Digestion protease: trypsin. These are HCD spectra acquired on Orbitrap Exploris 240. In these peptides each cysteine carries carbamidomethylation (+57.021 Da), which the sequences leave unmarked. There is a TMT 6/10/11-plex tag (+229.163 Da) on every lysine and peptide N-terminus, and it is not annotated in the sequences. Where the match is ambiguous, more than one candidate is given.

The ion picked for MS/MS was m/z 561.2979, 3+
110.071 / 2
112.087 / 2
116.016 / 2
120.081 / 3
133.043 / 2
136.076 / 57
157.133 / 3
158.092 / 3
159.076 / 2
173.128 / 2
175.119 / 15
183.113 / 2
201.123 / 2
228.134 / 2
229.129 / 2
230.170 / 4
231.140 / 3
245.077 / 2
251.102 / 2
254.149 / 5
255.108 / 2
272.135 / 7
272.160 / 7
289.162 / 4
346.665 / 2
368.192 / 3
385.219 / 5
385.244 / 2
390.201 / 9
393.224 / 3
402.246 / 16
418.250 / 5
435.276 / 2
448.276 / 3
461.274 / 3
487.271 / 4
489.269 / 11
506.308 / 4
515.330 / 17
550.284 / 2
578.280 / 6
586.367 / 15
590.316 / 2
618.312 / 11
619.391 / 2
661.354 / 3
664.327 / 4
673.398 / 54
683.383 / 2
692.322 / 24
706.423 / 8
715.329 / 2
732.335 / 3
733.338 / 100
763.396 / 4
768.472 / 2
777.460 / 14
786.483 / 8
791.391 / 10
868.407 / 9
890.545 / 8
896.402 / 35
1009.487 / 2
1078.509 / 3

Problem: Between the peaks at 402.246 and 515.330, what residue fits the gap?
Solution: Gap of 113.084 observed, consistent with residue mass 113.084 for leucine or isoleucine (L/I).

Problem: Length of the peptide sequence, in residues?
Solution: Residue count: 12.

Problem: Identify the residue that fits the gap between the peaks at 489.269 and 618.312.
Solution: The distance between the peaks is 129.043, which fits the residue mass of glutamate (E), 129.043.

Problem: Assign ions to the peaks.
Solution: [(175.119, "y(1)"), (289.162, "y(2)"), (402.246, "y(3)"), (515.330, "y(4)"), (586.367, "y(5)"), (673.398, "y(6)"), (786.483, "y(7)"), (390.201, "b(1)"), (489.269, "b(2)"), (618.312, "b(3)"), (733.338, "b(4)"), (896.402, "b(5)"), (1009.487, "b(6)"), (158.092, "y(1)-NH3"), (272.135, "y(2)-NH3"), (385.219, "y(3)-NH3"), (768.472, "y(7)-H2O"), (715.329, "b(4)-H2O"), (1078.509, "b(7)-H2O"), (461.274, "a(2)"), (590.316, "a(3)"), (868.407, "a(5)"), (159.076, "int SA"), (173.128, "int LS-CO"), (183.113, "int LS-H2O"), (201.123, "int LS"), (228.134, "int LN"), (245.077, "int ED"), (254.149, "int LSA-H2O"), (272.160, "int LSA"), (385.244, "int LSAI"), (112.087, "immonium R-NH3"), (133.043, "immonium C(cam)"), (136.076, "immonium Y"), (230.170, "tag ion")]

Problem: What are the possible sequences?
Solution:
1. CVEDYLSAILNR (confidence 99%)

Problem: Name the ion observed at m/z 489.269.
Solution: m/z 489.269 is b(2): the first 2 residues (CV), charge 1+.

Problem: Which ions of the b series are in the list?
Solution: b1, b2, b3, b4, b5 and b6.

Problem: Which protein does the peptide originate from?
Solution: Albumin (Alb, P07724), residues 472 to 483.